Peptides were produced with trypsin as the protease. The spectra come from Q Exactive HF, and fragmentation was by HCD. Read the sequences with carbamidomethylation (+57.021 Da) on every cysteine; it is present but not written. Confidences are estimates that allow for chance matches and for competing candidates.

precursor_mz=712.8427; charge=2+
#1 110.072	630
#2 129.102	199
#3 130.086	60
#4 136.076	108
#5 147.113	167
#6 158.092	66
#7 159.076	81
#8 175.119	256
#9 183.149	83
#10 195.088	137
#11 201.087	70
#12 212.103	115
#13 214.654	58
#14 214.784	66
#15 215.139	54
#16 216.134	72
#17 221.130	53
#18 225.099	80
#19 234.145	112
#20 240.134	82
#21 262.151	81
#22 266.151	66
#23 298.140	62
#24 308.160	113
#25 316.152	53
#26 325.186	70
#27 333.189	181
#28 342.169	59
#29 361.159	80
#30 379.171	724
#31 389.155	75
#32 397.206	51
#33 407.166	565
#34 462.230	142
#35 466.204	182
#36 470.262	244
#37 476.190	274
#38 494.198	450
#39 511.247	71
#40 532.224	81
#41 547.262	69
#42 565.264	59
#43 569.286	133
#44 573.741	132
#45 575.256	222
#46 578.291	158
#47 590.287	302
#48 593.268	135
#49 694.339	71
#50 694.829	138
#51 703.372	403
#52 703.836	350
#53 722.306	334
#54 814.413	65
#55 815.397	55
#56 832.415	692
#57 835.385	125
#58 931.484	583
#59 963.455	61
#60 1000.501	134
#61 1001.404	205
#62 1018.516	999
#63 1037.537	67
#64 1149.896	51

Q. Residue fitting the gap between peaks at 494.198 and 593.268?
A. Difference 99.070, in line with valine (V) (residue mass 99.068).

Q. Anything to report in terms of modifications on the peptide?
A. Yes, it has cyclisation to pyroglutamate on the N-terminus.

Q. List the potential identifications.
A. (-17.03)-QGTHSVEIQEASR (99%)

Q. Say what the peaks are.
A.
H immonium 110.072
y1-NH3 158.092
internal GT 159.076
y1 175.119
internal EA 201.087
internal HS 225.099
y2 262.151
internal SVE-H2O 298.140
internal SVE 316.152
y3 333.189
a4 379.171
b4-H2O 389.155
b4 407.166
y4 462.230
a5 466.204
internal VEIQ 470.262
b5-H2O 476.190
b5 494.198
y10-H2O²⁺ 569.286
b6-H2O 575.256
y10²⁺ 578.291
y5 590.287
b6 593.268
y6 703.372
prec-H2O²⁺ 703.836
b7 722.306
y7 832.415
y8 931.484
b9 963.455
y9-H2O 1000.501
y9 1018.516

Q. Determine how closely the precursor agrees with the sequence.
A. Since the calculated m/z is 712.8419, the error works out to +1.2 ppm.